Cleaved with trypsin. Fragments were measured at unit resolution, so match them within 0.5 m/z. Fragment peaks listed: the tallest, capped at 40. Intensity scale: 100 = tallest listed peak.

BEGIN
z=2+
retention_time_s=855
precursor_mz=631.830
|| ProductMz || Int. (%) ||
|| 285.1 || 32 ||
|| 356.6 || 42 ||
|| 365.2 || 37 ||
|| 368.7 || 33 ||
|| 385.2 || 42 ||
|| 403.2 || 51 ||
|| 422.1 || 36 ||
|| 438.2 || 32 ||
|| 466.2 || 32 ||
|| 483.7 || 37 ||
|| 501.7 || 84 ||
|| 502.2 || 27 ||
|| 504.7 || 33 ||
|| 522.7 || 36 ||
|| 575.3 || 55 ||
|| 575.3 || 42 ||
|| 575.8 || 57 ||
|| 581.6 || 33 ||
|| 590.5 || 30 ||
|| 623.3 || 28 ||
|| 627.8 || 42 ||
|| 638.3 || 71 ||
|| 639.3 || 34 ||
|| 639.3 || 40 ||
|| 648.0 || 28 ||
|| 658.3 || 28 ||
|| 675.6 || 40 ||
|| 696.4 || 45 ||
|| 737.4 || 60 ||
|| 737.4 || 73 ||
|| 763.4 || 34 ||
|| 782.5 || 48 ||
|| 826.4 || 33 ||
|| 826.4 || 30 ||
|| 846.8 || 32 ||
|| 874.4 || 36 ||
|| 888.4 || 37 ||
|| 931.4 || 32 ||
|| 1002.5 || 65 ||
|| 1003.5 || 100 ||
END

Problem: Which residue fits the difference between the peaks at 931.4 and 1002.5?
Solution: With a residue mass of 71.0, alanine (A) matches the gap of 71.1.

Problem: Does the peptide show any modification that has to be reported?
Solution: No, none.

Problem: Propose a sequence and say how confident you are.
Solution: IFAGHVAEYQK [99%]

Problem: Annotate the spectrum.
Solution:
ion	m/z
y3	438.2
y8^2	466.2
y9^2	501.7
y10^2	575.3
y5	638.3
y5 13C	639.3
b7	696.4
y6	737.4
y7	874.4
y8	931.4
y9	1002.5

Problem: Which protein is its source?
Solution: 60S large subunit ribosomal protein uL18 (A0A7L5NT06), residues 197 to 207.

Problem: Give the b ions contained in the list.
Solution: b7.